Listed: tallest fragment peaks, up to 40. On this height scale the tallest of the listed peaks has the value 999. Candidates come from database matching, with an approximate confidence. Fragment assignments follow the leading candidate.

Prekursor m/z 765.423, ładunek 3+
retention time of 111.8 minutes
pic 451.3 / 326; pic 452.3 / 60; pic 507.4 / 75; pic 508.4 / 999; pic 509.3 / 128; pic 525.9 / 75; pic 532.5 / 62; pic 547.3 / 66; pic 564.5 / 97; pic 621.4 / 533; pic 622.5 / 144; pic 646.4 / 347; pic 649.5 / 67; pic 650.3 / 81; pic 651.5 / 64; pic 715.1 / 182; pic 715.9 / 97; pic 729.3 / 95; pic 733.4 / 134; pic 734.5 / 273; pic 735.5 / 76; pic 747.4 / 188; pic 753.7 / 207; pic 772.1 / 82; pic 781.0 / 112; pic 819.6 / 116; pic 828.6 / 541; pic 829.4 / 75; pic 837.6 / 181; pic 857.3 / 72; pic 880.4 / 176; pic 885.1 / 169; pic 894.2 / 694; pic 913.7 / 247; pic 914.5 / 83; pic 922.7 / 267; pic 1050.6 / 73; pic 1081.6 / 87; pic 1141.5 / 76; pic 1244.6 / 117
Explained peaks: y1 = 451.3; y1 iso1 = 452.3; y2 = 508.4; y2 iso1 = 509.3; y8^2 = 525.9; b8-H2O^2 = 532.5; b2 = 547.3; y3 = 621.4; y3 iso1 = 622.5; b3 = 646.4; b4 = 733.4; y4 = 734.5; y4 iso1 = 735.5; b13-H2O^2 = 772.1; b13^2 = 781.0; b14-H2O^2 = 828.6; b14^2 = 837.6; b5 = 880.4; b15-H2O^2 = 885.1; b15^2 = 894.2; b16^2 or y16-NH3^2 = 922.7; y8 = 1050.6; b8 = 1081.6; b9 = 1244.6
Match: (+304.21)-EIVSFGSGYGGN(+0.98)SLLGK(+304.21) (prob. 95%)
Modifications: a TMTpro tag on the N-terminus, deamidation on N12 and a TMTpro tag on K17; Calculated mass: 2293.2451 Da; Matched intensity: 76%; Bonds covered: 10 of 16

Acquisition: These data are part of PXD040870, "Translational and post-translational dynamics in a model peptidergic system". The specimen is from Rattus norvegicus. Sample details: strain: Sprague Dawley; material: supraoptic nucleus (neuronal cell bodies); group: treatments mixed within TMT plex: control and 48 h water deprivation; fraction: 13. Enzymatic digestion was performed using trypsin. Instrument: Orbitrap Fusion Lumos (fragmentation by CID). The fragment scans are low resolution (about ±0.5 m/z).